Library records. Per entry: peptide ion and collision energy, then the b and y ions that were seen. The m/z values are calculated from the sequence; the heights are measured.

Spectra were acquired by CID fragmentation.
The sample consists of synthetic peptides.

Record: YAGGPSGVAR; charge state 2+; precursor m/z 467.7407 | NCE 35
<peaks>
175.119, 6.0 y1
235.108, 34.0 b2
246.156, 5.0 y2
292.129, 6.0 b3
293.669, 6.0 y6(2+)
322.180, 2.0 y7(2+)
345.224, 2.0 y3
349.151, 13.0 b4
350.690, 9.0 y8(2+)
386.209, 3.0 y9(2+)
402.246, 7.0 y4
446.203, 11.0 b5
489.278, 2.0 y5
533.235, 1.0 b6
586.331, 32.0 y6
643.352, 11.0 y7
689.325, 3.0 b8
700.374, 100.0 y8
760.362, 2.0 b9
771.411, 7.0 y9
</peaks>

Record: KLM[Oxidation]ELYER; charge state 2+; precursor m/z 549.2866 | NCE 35
<peaks>
175.119, 19.2 y1
242.186, 15.4 b2
304.162, 9.6 y2
389.222, 5.8 b3
397.709, 5.8 b6(2+)
428.697, 7.7 y6(2+)
467.225, 36.5 y3
485.239, 19.2 y7(2+)
518.264, 21.2 b4
580.309, 46.1 y4
631.348, 9.6 b5
709.352, 50.0 y5
794.412, 9.6 b6
856.387, 100.0 y6
923.454, 26.9 b7
969.471, 80.8 y7
</peaks>

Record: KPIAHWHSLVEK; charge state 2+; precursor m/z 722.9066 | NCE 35
<peaks>
226.155, 4.0 b2
276.155, 12.0 y2
339.239, 8.0 b3
367.211, 1.0 b6(2+)
375.224, 12.0 y3
410.276, 13.0 b4
449.743, 4.0 y7(2+)
479.256, 3.0 b8(2+)
488.308, 7.0 y4
518.272, 7.0 y8(2+)
535.798, 16.0 b9(2+)
547.335, 17.0 b5
553.791, 12.0 y9(2+)
575.340, 24.0 y5
585.333, 35.0 b10(2+)
610.333, 18.0 y10(2+)
649.854, 100.0 b11(2+)
658.859, 98.0 y11(2+)
712.399, 21.0 y6
733.414, 10.0 b6
870.473, 14.0 b7
898.478, 27.0 y7
957.505, 8.0 b8
1035.537, 33.0 y8
1070.589, 12.0 b9
1106.574, 32.0 y9
1169.658, 34.0 b10
1219.658, 10.0 y10
1298.700, 12.0 b11
1316.711, 8.0 y11
</peaks>

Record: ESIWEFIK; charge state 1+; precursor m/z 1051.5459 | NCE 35
<peaks>
330.166, 4.0 b3
407.265, 68.0 y3
516.245, 17.3 b4
536.308, 41.3 y4
645.288, 100.0 b5
722.387, 88.0 y5
792.356, 94.7 b6
835.471, 28.0 y6
905.440, 54.7 b7
922.503, 48.0 y7
</peaks>

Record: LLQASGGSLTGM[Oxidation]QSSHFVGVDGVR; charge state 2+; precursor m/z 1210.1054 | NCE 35
<peaks>
446.236, 18.2 y4
602.326, 100.0 y6
701.394, 63.6 y7
848.462, 100.0 y8
925.447, 9.1 y18(2+)
928.510, 9.1 b10
953.957, 27.3 y19(2+)
985.531, 63.6 b11
997.473, 36.4 y20(2+)
1032.992, 45.5 y21(2+)
1072.553, 45.5 y10
1073.515, 18.2 b22(2+)
1097.021, 18.2 y22(2+)
1159.585, 72.7 y11
1287.644, 27.3 y12
1434.679, 18.2 y13
1491.701, 54.5 y14
1571.748, 27.3 b16
1592.749, 36.4 y15
1705.833, 18.2 y16
1718.817, 27.3 b17
1817.885, 63.6 b18
1906.908, 9.1 y19
1973.975, 18.2 b20
1993.940, 9.1 y20
</peaks>

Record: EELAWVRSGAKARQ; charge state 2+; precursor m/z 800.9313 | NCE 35
<peaks>
259.092, 2.0 b2
372.177, 3.0 b3
374.215, 2.0 y3
443.214, 3.0 b4
486.789, 2.0 y9(2+)
502.310, 1.0 y4
573.347, 2.0 y5
579.828, 4.0 y10(2+)
614.328, 3.0 b11(2+)
615.347, 6.0 y11(2+)
629.293, 4.0 b5
630.368, 7.0 y6
671.889, 100.0 y12(2+)
717.400, 21.0 y7
727.897, 9.0 b13(2+)
728.361, 5.0 b6
736.410, 57.0 y13(2+)
873.501, 1.0 y8
884.462, 9.0 b7
971.495, 3.0 b8
972.570, 2.0 y9
1028.516, 3.0 b9
1227.648, 3.0 b11
</peaks>

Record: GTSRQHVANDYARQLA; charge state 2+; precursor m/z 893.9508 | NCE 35
<peaks>
402.210, 2.0 b4
558.336, 2.0 y5
560.791, 1.0 y10(2+)
615.286, 2.0 b11(2+)
650.805, 4.0 b12(2+)
667.327, 2.0 b6
693.350, 6.0 y12(2+)
721.399, 100.0 y6
766.395, 4.0 b7
814.916, 3.0 y14(2+)
836.426, 2.0 y7
837.433, 3.0 b8
849.427, 12.0 b15(2+)
950.469, 2.0 y8
951.476, 2.0 b9
1021.506, 5.0 y9
1066.502, 97.0 b10
1120.575, 3.0 y10
1257.633, 3.0 y11
1385.692, 2.0 y12
</peaks>

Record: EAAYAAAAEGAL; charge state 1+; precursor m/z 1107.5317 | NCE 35
<peaks>
531.277, 2.0 y6
577.262, 4.0 b6
602.314, 2.0 y7
648.299, 10.0 b7
673.352, 1.0 y8
719.336, 16.0 b8
836.415, 2.0 y9
848.378, 27.0 b9
905.400, 33.0 b10
907.452, 2.0 y10
976.437, 100.0 b11
978.489, 2.0 y11
</peaks>

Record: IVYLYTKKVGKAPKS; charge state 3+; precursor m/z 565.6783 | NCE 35
<peaks>
213.160, 4.0 b2
331.198, 3.0 y3
343.713, 1.0 y7(2+)
376.223, 2.0 b3
489.307, 3.0 b4
522.332, 3.0 y10(2+)
554.842, 1.0 b9(2+)
587.351, 3.0 y6
603.864, 6.0 y11(2+)
660.406, 11.0 y12(2+)
686.420, 2.0 y7
741.938, 100.0 y13(2+)
791.472, 13.0 y14(2+)
795.492, 3.0 b14(2+)
</peaks>

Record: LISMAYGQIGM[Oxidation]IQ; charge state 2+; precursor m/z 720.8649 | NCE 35
<peaks>
227.175, 3.0 b2
260.160, 20.0 y2
314.207, 6.0 b3
407.196, 5.0 y3
445.248, 5.0 b4
464.217, 53.0 y4
516.285, 20.0 b5
577.301, 70.0 y5
679.348, 59.0 b6
705.360, 16.0 y6
736.370, 4.0 b7
762.381, 100.0 y7
864.428, 47.0 b8
925.445, 54.0 y8
977.512, 79.0 b9
996.482, 25.0 y9
1034.534, 7.0 b10
1127.522, 8.0 y10
1181.569, 30.0 b11
1214.554, 6.0 y11
1294.653, 56.0 b12
</peaks>

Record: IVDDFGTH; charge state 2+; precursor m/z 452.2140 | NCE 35
<peaks>
213.160, 30.0 b2
314.146, 3.0 y3
328.187, 4.0 b3
395.672, 2.0 y7(2+)
443.214, 17.0 b4
461.214, 5.0 y4
576.241, 5.0 y5
590.282, 2.0 b5
691.268, 100.0 y6
790.337, 6.0 y7
</peaks>

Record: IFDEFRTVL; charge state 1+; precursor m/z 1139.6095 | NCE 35
<peaks>
376.187, 1.0 b3
488.319, 3.0 y4
505.229, 3.0 b4
635.388, 58.0 y5
652.298, 3.0 b5
764.430, 100.0 y6
808.399, 22.0 b6
879.457, 8.0 y7
909.446, 10.0 b7
1008.515, 14.0 b8
1026.526, 45.0 y8
</peaks>